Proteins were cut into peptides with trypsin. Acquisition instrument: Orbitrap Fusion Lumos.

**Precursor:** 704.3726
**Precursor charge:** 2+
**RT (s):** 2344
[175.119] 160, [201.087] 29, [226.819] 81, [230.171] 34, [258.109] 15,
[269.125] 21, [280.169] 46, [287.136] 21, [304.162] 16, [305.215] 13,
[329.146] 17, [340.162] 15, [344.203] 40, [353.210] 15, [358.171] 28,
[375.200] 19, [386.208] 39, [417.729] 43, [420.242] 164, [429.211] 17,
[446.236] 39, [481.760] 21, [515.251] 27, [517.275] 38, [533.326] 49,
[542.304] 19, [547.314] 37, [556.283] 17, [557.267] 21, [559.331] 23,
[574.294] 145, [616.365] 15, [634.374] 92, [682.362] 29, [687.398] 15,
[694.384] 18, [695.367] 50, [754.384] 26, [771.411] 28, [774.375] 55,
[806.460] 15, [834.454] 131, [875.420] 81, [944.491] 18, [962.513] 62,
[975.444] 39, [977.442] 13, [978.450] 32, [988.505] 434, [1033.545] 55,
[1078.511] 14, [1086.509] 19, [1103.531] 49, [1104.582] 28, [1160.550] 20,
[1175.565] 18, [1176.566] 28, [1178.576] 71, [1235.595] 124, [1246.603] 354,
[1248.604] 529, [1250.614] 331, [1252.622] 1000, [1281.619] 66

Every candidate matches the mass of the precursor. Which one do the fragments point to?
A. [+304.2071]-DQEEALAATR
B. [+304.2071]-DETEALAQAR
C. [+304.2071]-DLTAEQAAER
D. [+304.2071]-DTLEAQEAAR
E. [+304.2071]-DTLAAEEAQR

Choice C, [+304.2071]-DLTAEQAAER. Count of matched b and y ions: 3 for A, 3 for B, 15 for C, 9 for D and 5 for E.

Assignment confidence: almost certain
Peak annotations:
y1 +R: 175.119
y2 +E: 304.162
y3 +A: 375.200
y4 +A: 446.236
y5 +Q: 574.294
y7 +AE: 774.375
y8 +T: 875.420
y9 +L: 988.505
b1 +[+304.2071]-D: 420.242
b2 +L: 533.326
b3 +T: 634.374
b5 +AE: 834.454
b6 +Q: 962.513
b7 +A: 1033.545
b8 +A: 1104.582
y2-NH3: 287.136
y3-NH3: 358.171
y4-NH3: 429.211
y5-H2O: 556.283
y5-NH3: 557.267
b3-H2O: 616.365
b4-H2O: 687.398
a5: 806.460
prec-H2O²⁺: 695.367
int AEQ: 329.146
cleaved tag: 305.215